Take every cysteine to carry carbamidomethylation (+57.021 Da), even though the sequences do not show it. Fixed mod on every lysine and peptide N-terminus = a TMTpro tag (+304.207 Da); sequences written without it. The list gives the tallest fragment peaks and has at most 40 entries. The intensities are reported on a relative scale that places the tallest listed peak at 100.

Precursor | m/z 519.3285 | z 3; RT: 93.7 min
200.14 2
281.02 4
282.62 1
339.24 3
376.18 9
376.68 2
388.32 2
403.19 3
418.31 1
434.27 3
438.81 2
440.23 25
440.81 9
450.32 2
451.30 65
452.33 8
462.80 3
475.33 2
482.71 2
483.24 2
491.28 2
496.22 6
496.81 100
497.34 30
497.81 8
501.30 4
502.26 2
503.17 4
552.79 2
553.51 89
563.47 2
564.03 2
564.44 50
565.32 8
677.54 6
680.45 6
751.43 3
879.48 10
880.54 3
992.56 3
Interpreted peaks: y3^2+ at 339.24; b4^2+ at 376.18; y4^2+ at 403.19; y1-NH3 at 434.27; b5^2+ at 440.23; y1 at 451.30; y1 13C at 452.33; b6^2+ at 496.81; b7^2+ at 553.51; y2 at 564.44; y2 13C at 565.32; y3 at 677.54; b3 at 680.45; b4 at 751.43; b5 at 879.48; b5 13C at 880.54; b6 at 992.56
Likeliest peptide: DFIAQLIK (0.99)
Modifications: only the fixed ones; Theoretical neutral mass: 1554.9631 Da; Mass error: +0.4 ppm; Backbone bonds with an ion: 5 of 7; From protein: Putative DNA-binding protein (KY5_5009c, A0A291QET7); Location: 294-301; Measured neutral mass: 1554.964 Da

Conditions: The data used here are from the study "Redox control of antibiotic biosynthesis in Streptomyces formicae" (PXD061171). organism=Streptomyces formicae. Experimental condition: material: whole-cell biomass; medium: SFM agar; time: 5 days growth. Proteolytic enzyme: trypsin. Recorded with CID fragmentation (instrument: Orbitrap Eclipse). Low-resolution MS/MS; allow 0.5 m/z on fragment masses.